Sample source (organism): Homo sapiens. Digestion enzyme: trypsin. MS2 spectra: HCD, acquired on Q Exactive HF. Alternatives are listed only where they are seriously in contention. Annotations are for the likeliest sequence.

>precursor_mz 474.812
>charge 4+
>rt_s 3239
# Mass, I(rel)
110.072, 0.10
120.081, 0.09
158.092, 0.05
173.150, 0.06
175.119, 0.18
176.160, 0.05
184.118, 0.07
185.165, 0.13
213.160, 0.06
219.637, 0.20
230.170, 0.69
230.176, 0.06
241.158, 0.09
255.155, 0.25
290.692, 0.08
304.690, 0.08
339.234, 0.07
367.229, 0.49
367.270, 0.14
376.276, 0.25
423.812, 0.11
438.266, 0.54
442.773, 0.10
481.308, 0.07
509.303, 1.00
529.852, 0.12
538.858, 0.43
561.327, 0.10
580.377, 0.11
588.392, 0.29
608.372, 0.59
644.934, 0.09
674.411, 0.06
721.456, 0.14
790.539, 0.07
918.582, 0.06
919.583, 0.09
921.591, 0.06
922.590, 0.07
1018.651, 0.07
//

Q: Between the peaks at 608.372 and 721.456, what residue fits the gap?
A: The distance between the peaks is 113.084, which fits the residue mass of leucine or isoleucine (L/I), 113.084.

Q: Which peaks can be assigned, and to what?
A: [(110.072, "immonium H"), (184.118, "b1++"), (185.165, "int VL-CO"), (213.160, "int VL"), (219.637, "b2++"), (230.170, "intact tag"), (255.155, "b3++"), (304.690, "b4++"), (339.234, "a1"), (367.229, "b1"), (367.270, "y2++"), (376.276, "y1"), (423.812, "y3++"), (438.266, "b2"), (481.308, "a3"), (509.303, "b3"), (529.852, "y5-H2O++"), (538.858, "y5++"), (580.377, "a4"), (588.392, "y6++"), (608.372, "b4"), (644.934, "y7++"), (721.456, "b5")]

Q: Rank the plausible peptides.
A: (+229.16)-HAAVLVETIK(+229.16)K(+229.16)
Confidence in the match: confident

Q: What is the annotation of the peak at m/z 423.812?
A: Peak m/z 423.812 -> y3++: the last 3 residues (IKK), charge 2+.